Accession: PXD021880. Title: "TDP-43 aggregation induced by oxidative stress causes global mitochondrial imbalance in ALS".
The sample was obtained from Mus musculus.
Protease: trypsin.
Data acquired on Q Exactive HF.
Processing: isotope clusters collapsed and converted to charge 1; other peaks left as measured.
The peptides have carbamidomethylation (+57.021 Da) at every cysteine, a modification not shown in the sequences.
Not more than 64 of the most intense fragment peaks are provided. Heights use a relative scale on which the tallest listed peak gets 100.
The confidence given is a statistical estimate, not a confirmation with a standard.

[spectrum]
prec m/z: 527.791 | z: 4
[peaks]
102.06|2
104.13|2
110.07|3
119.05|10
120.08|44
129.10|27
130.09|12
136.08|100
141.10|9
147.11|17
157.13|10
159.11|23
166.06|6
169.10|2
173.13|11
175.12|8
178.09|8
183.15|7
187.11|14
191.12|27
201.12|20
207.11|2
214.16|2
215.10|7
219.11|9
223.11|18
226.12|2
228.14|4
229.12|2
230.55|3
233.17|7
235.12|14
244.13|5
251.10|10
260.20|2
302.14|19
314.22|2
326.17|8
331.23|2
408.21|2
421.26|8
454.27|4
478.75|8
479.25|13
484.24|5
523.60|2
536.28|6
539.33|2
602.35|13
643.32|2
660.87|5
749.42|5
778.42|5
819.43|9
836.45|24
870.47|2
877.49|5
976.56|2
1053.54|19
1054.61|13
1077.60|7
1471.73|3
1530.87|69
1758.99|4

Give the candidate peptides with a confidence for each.
YSVDIPLDKTVVNKDVFR
How sure: 0.99

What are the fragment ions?
immonium F = 120.08, immonium Y = 136.08, int(SV-CO) = 159.11, int(SV-H2O) = 169.10, int(TV-CO) = 173.13, y1 = 175.12, int(SV) = 187.11, int(TV) = 201.12, int(VD) = 215.10, a2 = 223.11, int(DI) = 229.12, int(DK) = 244.13, b2 = 251.10, int(SVD) = 302.14, int(DIP) = 326.17, y3 = 421.26, int(PLDK) = 454.27, y4 = 536.28, y11^2 = 660.87, y6 = 778.42, y7 = 877.49, y8 = 976.56, y9 = 1077.60, y13 = 1530.87, y15 = 1758.99

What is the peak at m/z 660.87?
That peak, m/z 660.87, is y11^2: the last 11 residues (DKTVVNKDVFR), charge 2+.

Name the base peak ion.
You are looking at immonium Y at m/z 136.08, which corresponds to the immonium ion of tyrosine.

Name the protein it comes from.
Large ribosomal subunit protein eL27 (Rpl27, P61358), residues 85 to 102.

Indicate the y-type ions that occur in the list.
y1, y3, y4, y6, y7, y8, y9, y11, y13 and y15.